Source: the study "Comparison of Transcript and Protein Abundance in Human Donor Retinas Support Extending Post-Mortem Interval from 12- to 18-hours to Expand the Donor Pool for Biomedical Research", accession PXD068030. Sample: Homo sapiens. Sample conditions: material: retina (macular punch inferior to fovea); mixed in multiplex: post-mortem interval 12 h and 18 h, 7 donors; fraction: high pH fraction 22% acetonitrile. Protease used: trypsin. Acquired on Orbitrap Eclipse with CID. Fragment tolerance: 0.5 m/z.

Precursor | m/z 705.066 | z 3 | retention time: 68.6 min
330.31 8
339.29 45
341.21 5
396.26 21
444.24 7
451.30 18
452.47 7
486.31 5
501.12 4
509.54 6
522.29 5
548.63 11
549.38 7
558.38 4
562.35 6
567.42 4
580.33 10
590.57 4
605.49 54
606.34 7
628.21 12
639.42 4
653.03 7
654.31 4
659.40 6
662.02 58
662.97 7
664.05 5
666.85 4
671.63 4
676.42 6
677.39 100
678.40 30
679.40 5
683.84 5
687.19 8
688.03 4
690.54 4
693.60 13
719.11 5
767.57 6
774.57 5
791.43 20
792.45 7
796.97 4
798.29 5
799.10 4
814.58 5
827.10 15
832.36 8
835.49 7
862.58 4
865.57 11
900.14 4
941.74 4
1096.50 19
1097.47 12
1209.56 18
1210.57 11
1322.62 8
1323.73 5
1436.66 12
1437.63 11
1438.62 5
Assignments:
* 451.30 = y1 +K[TMTpro]
* 580.33 = y2 +E
* 677.39 = y3 +P
* 339.29 = y3^2
* 791.43 = y4 +N
* 396.26 = y4^2
* 835.49 = y13^2
* 444.24 = b5
* 501.12 = b6 +G
* 558.38 = b7 +G
* 1096.50 = b12
* 548.63 = b12^2
* 1209.56 = b13 +L
* 605.49 = b13^2
* 1322.62 = b14 +L
* 662.02 = b14^2
* 1436.66 = b15 +N
* 767.57 = b16^2 +P
* 832.36 = b17^2 +E
* 562.35 = y2-18
* 659.40 = y3-18
* 452.47 = y1 isotope
* 678.40 = y3 isotope
* 792.45 = y4 isotope
* 1097.47 = b12 isotope
* 1210.57 = b13 isotope
* 1323.73 = b14 isotope
* 1437.63 = b15 isotope
Match: TLASAGGPDNLVLLNPEK[TMTpro], 0.99
PTMs: a TMTpro tag on K18; Calculated mass: 2112.1751 Da; Backbone bonds with an ion: 9 of 17; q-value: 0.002; Species: Homo sapiens; Precursor neutral mass: 2112.176 Da